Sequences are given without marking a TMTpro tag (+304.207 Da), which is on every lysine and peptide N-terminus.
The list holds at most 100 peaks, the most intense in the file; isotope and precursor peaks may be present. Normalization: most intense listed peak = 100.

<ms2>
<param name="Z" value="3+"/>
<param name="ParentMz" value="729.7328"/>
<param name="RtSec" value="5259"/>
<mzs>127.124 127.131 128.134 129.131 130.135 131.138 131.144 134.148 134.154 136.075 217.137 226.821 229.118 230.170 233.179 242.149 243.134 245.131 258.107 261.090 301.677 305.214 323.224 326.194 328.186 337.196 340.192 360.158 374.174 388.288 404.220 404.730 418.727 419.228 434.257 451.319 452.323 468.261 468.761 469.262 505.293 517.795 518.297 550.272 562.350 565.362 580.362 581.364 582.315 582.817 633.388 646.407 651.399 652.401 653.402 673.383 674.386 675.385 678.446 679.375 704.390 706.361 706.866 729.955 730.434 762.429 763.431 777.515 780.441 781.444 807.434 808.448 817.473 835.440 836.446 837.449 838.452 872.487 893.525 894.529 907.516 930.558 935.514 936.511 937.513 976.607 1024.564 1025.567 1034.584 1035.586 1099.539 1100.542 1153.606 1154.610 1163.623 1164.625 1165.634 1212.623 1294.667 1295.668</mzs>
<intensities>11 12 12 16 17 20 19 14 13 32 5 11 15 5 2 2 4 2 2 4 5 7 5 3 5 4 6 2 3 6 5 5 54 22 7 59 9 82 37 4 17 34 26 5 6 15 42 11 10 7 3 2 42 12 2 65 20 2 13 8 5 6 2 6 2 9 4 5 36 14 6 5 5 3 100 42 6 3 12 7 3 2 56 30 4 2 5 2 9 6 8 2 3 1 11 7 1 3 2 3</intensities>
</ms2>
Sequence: EAPAYVVEMIEAEK
Estimated confidence: very strong
Chemical formula: C86[13C]14H161N17[15N]4O30S | Error: -1.1 ppm | Share of listed intensity explained: 67% | Protein match: Sensory/regulatory protein RpfC (Bd3430, Q6MHV5)
Annotated peaks:
836.446 b5
673.383 b4
451.319 y1
935.514 b6
837.449 b5+i
580.362 y2
651.399 y3
780.441 y4
136.075 immonium Y
936.511 b6+i
674.386 b4+i
131.138 reporter ion
131.144 reporter ion
130.135 reporter ion
505.293 b2
129.131 reporter ion
229.118 internal VE
781.444 y4+i
134.148 reporter ion
134.154 reporter ion
128.134 reporter ion
893.525 y5
652.401 y3+i
127.131 reporter ion
1163.623 b8
581.364 y2+i
127.124 reporter ion
452.323 y1+i
762.429 y4-H2O
1034.584 b7
434.257 b1
305.214 whole tag
1164.625 b8+i
894.529 y5+i
562.350 y2-H2O
1035.586 b7+i
838.452 b5+2i
328.186 internal VVE
808.448 a5
217.137 internal MI-CO
1024.564 y6
937.513 b6+2i
243.134 internal IE
763.431 y4-H2O+i
261.090 internal EM
374.174 internal EMI
907.516 a6
1295.668 b9+i
1153.606 y7
633.388 y3-H2O
360.158 internal VEM
1025.567 y6+i
245.131 internal MI
1294.667 b9
653.402 y3+2i
675.385 b4+2i
1154.610 y7+i
1165.634 b8+2i

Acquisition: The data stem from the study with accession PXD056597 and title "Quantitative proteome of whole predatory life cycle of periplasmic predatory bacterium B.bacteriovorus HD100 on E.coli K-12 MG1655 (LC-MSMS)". Species sampled: Bdellovibrio bacteriovorus HD100. Recorded for this sample: strain: HD100 and K-12 MG1655; material: cell pellet; genotype: wild type; medium: Ca/HEPES buffer. Proteins were digested with trypsin. The measurements were made on Orbitrap Fusion Lumos.